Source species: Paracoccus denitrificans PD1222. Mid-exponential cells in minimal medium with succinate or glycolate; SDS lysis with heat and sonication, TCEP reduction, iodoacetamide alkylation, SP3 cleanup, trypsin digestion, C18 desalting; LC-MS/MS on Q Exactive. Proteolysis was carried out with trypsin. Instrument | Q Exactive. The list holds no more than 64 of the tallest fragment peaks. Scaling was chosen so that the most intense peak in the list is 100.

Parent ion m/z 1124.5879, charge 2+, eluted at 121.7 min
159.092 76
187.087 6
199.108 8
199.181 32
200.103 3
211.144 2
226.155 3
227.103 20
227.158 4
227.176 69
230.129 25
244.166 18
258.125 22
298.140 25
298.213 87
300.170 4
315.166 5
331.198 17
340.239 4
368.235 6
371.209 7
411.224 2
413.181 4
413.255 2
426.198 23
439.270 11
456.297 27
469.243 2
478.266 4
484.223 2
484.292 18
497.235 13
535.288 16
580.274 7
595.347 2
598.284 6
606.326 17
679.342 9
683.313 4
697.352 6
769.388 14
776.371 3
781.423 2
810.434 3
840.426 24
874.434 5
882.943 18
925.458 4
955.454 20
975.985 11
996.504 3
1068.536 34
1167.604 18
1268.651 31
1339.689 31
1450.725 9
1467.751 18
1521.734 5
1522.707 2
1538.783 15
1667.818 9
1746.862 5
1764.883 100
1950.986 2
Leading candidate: LIAWPEAQATVLDAYAGFSPK
How sure: high
Modifications: none
Elemental formula: C106H158N24O30
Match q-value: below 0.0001
From protein: Oligoendopeptidase, pepF/M3 family (Pden_1832, A1B335)
Location: 337-357
Assigned peaks: 159.09 [imm W], 199.11 [int(PE-28)], 199.18 [a2], 200.10 [int(AQ)], 226.16 [y2-18], 227.10 [int(PE)], 227.18 [b2], 230.13 [int(AW-28)], 244.17 [y2], 258.13 [int(AW)], 298.14 [int(PEA)], 298.21 [b3], 331.20 [y3], 371.21 [int(IAW)], 413.18 [int(WPE)], 426.20 [int(PEAQ)], 456.30 [a4], 478.27 [y4], 484.22 [int(AWPE)], 484.29 [b4], 497.24 [int(PEAQA)], 535.29 [y5], 598.28 [int(PEAQAT)], 606.33 [y6], 769.39 [y7], 781.42 [b7], 840.43 [y8], 874.43 [y17-17(2+)], 882.94 [y17(2+)], 955.45 [y9], 975.99 [y18(2+)], 1068.54 [y10], 1167.60 [y11], 1268.65 [y12], 1339.69 [y13], 1450.73 [y14-17], 1467.75 [y14], 1538.78 [y15], 1667.82 [y16], 1746.86 [y17-18], 1764.88 [y17]